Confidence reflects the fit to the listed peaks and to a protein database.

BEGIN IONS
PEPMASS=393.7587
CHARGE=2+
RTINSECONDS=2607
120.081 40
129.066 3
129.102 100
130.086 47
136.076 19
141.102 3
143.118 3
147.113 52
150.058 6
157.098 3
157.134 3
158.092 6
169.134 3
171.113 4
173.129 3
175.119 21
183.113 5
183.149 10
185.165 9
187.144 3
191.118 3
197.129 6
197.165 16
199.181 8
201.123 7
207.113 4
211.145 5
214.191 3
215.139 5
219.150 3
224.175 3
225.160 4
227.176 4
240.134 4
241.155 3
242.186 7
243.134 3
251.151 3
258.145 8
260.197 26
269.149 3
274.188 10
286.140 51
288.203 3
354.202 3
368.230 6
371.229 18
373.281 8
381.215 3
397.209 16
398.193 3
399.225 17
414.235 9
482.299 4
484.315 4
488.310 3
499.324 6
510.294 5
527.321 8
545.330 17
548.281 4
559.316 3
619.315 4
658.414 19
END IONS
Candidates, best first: {"KLGDILK": "secure"}
Modifications: none
Calculated mass: 785.5011 Da
Precursor error: +2.2 ppm
Protein match: TPR domain protein (TDE_1687, Q73M24)
Position in protein: 338-344
Taxon: Treponema denticola
Observed mass: 785.503 Da
Fragment annotation: y(1) +K 147.113, y(2) +L 260.197, y(3) +I 373.281, y(4) +D 488.310, y(5) +G 545.330, y(6) +L 658.414, b(2) +KL 242.186, b(4) +GD 414.235, b(5) +I 527.321, y(1)-H2O 129.102, y(1)-NH3 130.086, b(2)-H2O 224.175, b(2)-NH3 225.160, b(4)-NH3 397.209, b(5)-NH3 510.294, a(2) 214.191, a(5) 499.324, int(LGD) 286.140, int(LGDI) 399.225

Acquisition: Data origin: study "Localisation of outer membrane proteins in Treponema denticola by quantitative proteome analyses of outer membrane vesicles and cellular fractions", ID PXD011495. The biological source of the sample is Treponema denticola ATCC 35405. Recorded for this sample: strain: ATCC 35405. Proteins were proteolysed with trypsin. The measurements used Q Exactive as the mass spectrometer and HCD for fragmentation.